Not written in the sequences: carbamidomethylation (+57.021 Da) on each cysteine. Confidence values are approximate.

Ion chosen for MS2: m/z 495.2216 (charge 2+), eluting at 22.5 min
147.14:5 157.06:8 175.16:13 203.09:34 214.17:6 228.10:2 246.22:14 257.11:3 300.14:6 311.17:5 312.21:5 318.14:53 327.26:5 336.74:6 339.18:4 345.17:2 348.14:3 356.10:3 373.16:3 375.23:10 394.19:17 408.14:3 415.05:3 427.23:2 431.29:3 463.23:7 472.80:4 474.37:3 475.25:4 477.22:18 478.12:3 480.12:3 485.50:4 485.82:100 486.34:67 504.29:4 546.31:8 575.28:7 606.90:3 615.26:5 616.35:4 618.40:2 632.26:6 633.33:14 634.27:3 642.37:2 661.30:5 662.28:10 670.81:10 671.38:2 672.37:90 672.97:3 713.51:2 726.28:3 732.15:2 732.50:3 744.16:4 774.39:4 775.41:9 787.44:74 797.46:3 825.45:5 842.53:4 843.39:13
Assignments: 147.14 y1 +K | 246.22 y2 +V | 375.23 y3 +E | 504.29 y4 +E | 575.28 y5 +A | 672.37 y6 +P | 787.44 y7 +D | 394.19 y7 2+ | 203.09 b2 +SD | 318.14 b3 +D | 615.26 b6 +PAE | 843.39 b8 +EV | 300.14 b3-H2O | 726.28 b7-H2O | 825.45 b8-H2O | 175.16 a2 | 485.82 p-H2O 2+
Candidate sequences:
1) SDDPAEEVK: almost certain, 99%
Modifications: none | Formula: C40H64N10O19 | Mass error: -6.3 ppm | Bonds covered: 7 of 8 | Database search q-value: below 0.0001 | From protein: Histidine kinase/HSP90-like ATPase domain-containing protein (AB1Y20_016656, A0AB34ICA3) | Protein positions: 36-44 | Species: Prymnesium parvum | Stretches of unproven order: S1-D2

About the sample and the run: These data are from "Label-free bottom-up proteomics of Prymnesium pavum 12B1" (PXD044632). In terms of species, the sample is from Prymnesium parvum. Experimental condition: strain: 12B1; material: lyophilized cell pellet; extract: tryptic peptides (urea/SDS lysate). The protease here was trypsin. The spectra come from Orbitrap Fusion, and fragmentation was by CID. Low-resolution MS/MS; allow 0.5 m/z on fragment masses.